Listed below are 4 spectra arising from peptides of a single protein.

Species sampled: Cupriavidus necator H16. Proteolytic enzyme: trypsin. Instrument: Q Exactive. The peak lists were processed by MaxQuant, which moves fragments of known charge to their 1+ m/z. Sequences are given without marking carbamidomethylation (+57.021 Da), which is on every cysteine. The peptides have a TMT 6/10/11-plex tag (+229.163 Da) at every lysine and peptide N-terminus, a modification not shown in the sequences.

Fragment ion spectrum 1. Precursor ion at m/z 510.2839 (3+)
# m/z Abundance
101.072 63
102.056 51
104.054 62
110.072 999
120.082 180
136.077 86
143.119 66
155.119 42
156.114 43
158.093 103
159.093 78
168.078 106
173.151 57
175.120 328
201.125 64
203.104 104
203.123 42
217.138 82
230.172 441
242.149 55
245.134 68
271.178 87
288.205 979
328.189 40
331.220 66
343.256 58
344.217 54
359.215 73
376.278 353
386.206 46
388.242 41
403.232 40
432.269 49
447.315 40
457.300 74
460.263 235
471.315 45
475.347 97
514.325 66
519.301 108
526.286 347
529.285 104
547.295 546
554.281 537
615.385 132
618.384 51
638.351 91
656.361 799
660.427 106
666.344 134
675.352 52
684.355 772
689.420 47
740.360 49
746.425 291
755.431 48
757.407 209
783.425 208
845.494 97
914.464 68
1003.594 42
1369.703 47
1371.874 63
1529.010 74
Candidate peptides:
  TESHVMLVDLR: 0.99
Identified fragments: 102.056 [E immonium], 104.054 [M immonium], 110.072 [H immonium], 158.093 [y1-NH3], 175.120 [y1], 217.138 [int(ML-CO)], 230.172 [whole tag], 245.134 [int(ML)], 271.178 [y2-NH3], 288.205 [y2], 328.189 [y8 3+], 331.220 [b1], 386.206 [y3-NH3], 403.232 [y3], 432.269 [a2], 460.263 [b2], 519.301 [a3], 529.285 [b3-H2O], 547.295 [b3], 615.385 [y5], 656.361 [a4], 666.344 [b4-H2O], 684.355 [b4], 746.425 [y6], 755.431 [a5], 783.425 [b5], 845.494 [y7], 914.464 [b6]

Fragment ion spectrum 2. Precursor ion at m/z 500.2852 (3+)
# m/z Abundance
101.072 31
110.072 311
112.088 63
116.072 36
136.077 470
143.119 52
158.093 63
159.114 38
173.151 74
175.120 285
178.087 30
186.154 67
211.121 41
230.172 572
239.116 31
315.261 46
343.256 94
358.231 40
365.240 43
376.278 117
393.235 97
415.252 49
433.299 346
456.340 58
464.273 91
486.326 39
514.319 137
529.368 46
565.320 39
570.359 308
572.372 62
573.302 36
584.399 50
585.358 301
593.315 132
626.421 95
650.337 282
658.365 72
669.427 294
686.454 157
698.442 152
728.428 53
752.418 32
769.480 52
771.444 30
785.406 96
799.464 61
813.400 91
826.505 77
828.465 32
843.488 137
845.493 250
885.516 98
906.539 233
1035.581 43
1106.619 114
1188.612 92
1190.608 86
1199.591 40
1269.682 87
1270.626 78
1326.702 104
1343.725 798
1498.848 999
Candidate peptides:
  YAEGYPGKR: 0.99
Identified fragments: 112.088 [R-NH3 immonium], 136.077 [Y immonium], 158.093 [y1-NH3], 175.120 [y1], 230.172 [whole tag], 365.240 [a1], 393.235 [b1], 464.273 [b2], 565.320 [a3], 572.372 [y3-NH3], 593.315 [b3], 650.337 [b4], 669.427 [y4-NH3], 686.454 [y4], 785.406 [a5], 813.400 [b5], 906.539 [y6], 1035.581 [y7], 1106.619 [y8], 1498.848 [parent]

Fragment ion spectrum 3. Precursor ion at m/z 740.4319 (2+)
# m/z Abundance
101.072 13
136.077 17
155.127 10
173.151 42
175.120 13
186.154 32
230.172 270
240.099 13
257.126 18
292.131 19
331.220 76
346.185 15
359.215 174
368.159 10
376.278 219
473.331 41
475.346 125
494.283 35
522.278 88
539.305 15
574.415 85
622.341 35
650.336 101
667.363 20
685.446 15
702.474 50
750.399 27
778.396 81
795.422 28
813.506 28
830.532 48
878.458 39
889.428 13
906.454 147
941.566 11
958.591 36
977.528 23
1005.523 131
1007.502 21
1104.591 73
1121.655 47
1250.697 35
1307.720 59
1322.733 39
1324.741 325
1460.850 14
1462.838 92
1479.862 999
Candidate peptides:
  EYQQQVVK: 0.99
Identified fragments: 101.072 [Q immonium], 136.077 [Y immonium], 230.172 [whole tag], 257.126 [int(QQ)], 292.131 [int(YQ)], 331.220 [a1], 359.215 [b1], 376.278 [y1], 475.346 [y2], 494.283 [a2], 522.278 [b2], 574.415 [y3], 622.341 [a3], 650.336 [b3], 685.446 [y4-NH3], 702.474 [y4], 750.399 [a4], 778.396 [b4], 813.506 [y5-NH3], 830.532 [y5], 878.458 [a5], 889.428 [b5-NH3], 906.454 [b5], 941.566 [y6-NH3], 958.591 [y6], 977.528 [a6], 1005.523 [b6], 1104.591 [b7], 1121.655 [y7], 1479.862 [parent]

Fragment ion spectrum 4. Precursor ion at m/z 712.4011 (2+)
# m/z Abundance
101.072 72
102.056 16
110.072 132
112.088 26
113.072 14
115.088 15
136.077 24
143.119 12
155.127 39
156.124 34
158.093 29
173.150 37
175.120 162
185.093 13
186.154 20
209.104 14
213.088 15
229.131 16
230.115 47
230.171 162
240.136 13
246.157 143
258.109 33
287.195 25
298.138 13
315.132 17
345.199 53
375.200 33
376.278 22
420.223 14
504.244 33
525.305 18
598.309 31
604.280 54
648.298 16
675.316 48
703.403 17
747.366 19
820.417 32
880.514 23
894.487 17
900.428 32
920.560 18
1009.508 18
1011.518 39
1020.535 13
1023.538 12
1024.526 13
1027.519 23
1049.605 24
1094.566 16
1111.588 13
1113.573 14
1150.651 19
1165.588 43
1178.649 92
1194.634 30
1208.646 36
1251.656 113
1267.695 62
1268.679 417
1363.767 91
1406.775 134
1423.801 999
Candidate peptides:
  GFKEEEAR: 0.99
Identified fragments: 102.056 [E immonium], 112.088 [R-NH3 immonium], 158.093 [y1-NH3], 175.120 [y1], 229.131 [y2-NH3], 230.171 [whole tag], 246.157 [y2], 287.195 [b1], 375.200 [y3], 504.244 [y4], 525.305 [b5 2+], 703.403 [parent-H2O 2+], 920.560 [b4], 1049.605 [b5], 1150.651 [a6], 1178.649 [b6], 1423.801 [parent]

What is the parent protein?
Serine hydroxymethyltransferase (glyA, Q0K7W0).

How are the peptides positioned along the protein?
YAEGYPGKR (56-64), EYQQQVVK (284-291), TESHVMLVDLR (312-322), GFKEEEAR (371-378).

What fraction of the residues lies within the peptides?
A total of 36 of 415 residues (9%).